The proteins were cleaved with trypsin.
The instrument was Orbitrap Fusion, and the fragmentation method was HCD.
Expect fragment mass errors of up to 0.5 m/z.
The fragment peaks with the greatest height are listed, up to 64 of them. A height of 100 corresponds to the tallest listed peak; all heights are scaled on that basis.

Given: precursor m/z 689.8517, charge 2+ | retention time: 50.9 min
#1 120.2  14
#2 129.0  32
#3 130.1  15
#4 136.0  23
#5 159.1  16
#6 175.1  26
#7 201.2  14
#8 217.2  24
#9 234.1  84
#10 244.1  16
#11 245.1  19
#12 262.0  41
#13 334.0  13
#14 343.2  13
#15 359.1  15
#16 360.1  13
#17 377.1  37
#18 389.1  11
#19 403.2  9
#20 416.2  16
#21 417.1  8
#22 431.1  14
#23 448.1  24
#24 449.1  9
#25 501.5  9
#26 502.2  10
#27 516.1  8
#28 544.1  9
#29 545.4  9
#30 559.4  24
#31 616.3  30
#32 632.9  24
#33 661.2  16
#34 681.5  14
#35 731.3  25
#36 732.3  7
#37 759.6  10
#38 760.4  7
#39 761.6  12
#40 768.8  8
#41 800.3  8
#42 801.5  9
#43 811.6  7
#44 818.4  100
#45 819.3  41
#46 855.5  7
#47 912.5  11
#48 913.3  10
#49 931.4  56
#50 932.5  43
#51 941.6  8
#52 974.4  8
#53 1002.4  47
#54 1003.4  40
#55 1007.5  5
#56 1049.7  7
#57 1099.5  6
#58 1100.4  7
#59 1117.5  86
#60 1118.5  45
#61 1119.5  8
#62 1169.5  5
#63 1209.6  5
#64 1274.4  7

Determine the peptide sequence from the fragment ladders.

Precursor m/z 689.8517 at 2+ works out to 1377.689 Da neutral mass.

y series, C-terminal residue first, counted from water plus a proton (19.018):
y1 175.1: +156.1 = R
y3 416.2: +241.1 = maybe K/Q + L/I; order not shown
y4 545.4: +129.2 = E
y5 616.3: +70.9 = A
y6 731.3: +115.0 = D
y7 818.4: +87.1 = S
y8 931.4: +113.0 = L/I
y9 1002.4: +71.0 = A
y10 1117.5: +115.1 = D
Delta (MH+ - last y): 261.2 = maybe F + N, or M(+15.99) + N; order not shown

b series read N-terminus first; origin at a proton (1.007):
b2 262.0: +261.0 = maybe F + N, or M(+15.99) + N; order not shown
b3 377.1: +115.1 = D
b4 448.1: +71.0 = A

What the steps support is (261.0 Da)DALSDAE(241.1 Da)R; they leave the rest open. Mass does not tell L from I, so L stands for either.

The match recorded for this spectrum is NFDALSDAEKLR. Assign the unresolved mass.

261.0 Da is NF, whose residues add up to 261.111.
241.1 Da is KL, whose residues add up to 241.179.
The peptide's calculated mass is 1377.689 Da.

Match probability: 99%
Ions assigned: 818.4: y7; 1117.5: y10; 234.1: a2; 931.4: y8; 1002.4: y9; 1118.5: y10 iso1; 262.0: b2; 819.3: y7 iso1; 377.1: b3; 616.3: y5; 175.1: y1; 731.3: y6; 559.4: y10^2+; 448.1: b4; 632.9: y11^2+; 245.1: b2-NH3; 416.2: y3; 244.1: b2-H2O; 359.1: b3-H2O; 431.1: b4-NH3; 502.2: y9^2+; 449.1: b4 iso1; 544.1: b5-NH3; 545.4: y4; 800.3: y7-H2O; 1100.4: y10-NH3; 732.3: y6 iso1; 1099.5: y10-H2O